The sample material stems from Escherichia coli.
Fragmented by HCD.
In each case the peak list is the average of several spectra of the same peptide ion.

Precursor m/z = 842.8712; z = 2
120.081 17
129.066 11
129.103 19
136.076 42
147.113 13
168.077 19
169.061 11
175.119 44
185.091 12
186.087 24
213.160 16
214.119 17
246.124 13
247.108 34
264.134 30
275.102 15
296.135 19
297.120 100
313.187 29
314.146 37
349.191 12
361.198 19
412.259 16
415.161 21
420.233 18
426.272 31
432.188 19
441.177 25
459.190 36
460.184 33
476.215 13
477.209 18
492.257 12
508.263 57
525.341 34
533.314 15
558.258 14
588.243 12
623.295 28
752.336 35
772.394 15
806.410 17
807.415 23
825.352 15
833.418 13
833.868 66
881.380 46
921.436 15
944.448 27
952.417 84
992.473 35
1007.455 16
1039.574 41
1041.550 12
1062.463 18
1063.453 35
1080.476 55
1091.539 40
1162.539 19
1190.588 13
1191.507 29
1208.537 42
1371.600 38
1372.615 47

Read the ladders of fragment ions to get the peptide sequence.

Neutral precursor mass: 1683.728 Da, from m/z 842.8712 at charge 2+.

y ions, from the C-terminus, starting at water plus a proton (19.018):
y1 175.119: +156.101 = R
y2 361.198: +186.079 = W
y3 508.263: +147.065 = F
y4 623.295: +115.032 = D
y5 752.336: +129.041 = E
y6 881.380: +129.044 = E
y7 952.417: +71.037 = A
y8 1080.476: +128.059 = Q
y9 1208.537: +128.061 = Q
y10 1371.600: +163.063 = Y
The gap from the last y ion to the whole peptide (MH+) is 313.14, which corresponds to a stretch of undetermined residues

The b series goes from the N-terminus, and its starting value is a proton (1.007):
b2 186.087: +185.080 = a gap that fits A + N, or G + Q (order open)
b3 314.146: +128.059 = Q
b4 477.209: +163.063 = Y

Sequence with mass gaps: {185.080}QYQQAEEDFWR.

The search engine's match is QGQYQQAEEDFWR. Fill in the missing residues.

185.080: QG, 185.080 by calculation
Whole peptide: calculated 1683.728 Da, measured 1683.728.

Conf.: 99%
Fragment annotation:
  120.08 imm F
  136.08 imm Y
  168.08 b2-18
  169.06 b2-17
  175.12 y1
  186.09 b2
  296.14 b3-18
  297.12 b3-17
  314.15 b3
  361.20 y2
  432.19 y6-18^2+
  460.18 b4-17
  477.21 b4
  508.26 y3
  588.24 b5-17
  623.30 y4
  752.34 y5
  833.87 parent-18^2+
  881.38 y6
  952.42 y7
  1063.45 y8-17
  1080.48 y8
  1191.51 y9-17
  1208.54 y9
  1371.60 y10
  1372.62 y10 isotope